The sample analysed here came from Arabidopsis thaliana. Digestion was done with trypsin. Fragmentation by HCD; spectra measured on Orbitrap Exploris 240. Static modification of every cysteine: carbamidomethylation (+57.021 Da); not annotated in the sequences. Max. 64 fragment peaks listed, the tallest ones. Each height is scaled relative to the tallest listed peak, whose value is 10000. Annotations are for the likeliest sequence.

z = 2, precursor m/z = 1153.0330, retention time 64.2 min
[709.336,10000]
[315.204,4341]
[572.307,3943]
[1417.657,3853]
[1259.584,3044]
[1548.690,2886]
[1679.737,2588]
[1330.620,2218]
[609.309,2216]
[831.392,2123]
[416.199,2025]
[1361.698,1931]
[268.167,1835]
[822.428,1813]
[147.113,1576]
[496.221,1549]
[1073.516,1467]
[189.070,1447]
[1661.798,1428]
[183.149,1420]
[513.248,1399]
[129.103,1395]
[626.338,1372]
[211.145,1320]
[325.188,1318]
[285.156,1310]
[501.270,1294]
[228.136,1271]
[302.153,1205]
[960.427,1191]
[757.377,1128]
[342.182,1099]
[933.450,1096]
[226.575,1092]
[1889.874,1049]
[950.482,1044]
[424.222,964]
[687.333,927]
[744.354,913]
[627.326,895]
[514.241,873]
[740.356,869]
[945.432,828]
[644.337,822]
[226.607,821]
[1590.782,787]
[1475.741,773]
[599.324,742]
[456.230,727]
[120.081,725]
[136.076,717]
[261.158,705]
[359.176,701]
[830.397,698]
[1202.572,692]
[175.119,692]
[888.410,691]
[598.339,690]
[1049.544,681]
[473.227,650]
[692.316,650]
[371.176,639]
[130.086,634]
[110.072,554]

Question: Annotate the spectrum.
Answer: 147.113 y1 +K; 315.204 y3 +PA; 501.270 y5 +GE; 572.307 y6 +A; 687.333 y7 +N(+0.98); 744.354 y8 +G; 831.392 y9 +S; 960.427 y10 +E; 1073.516 y11 +L; 1202.572 y12 +E; 1259.584 y13 +G; 1330.620 y14 +A; 1417.657 y15 +S; 709.336 y15²⁺; 1548.690 y16 +M; 1679.737 y17 +M; 1889.874 y19 +PI; 945.432 y19²⁺; 189.070 b2 +MG; 302.153 b3 +I; 416.199 b4 +N; 513.248 b5 +P; 626.338 b6 +I; 757.377 b7 +M; 888.410 b8 +M; 129.103 y1-H2O; 130.086 y1-NH3; 496.221 b5-NH3; 609.309 b6-NH3; 740.356 b7-NH3; 598.339 a6; 183.149 internal PI-CO; 211.145 internal PI; 228.136 internal IN; 285.156 internal GIN; 325.188 internal INP; 456.230 internal NPIM; 473.227 internal PIMM

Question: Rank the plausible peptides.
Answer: MGINPIMMSAGELESGN(+0.98)AGEPAK
Posterior probability: 99%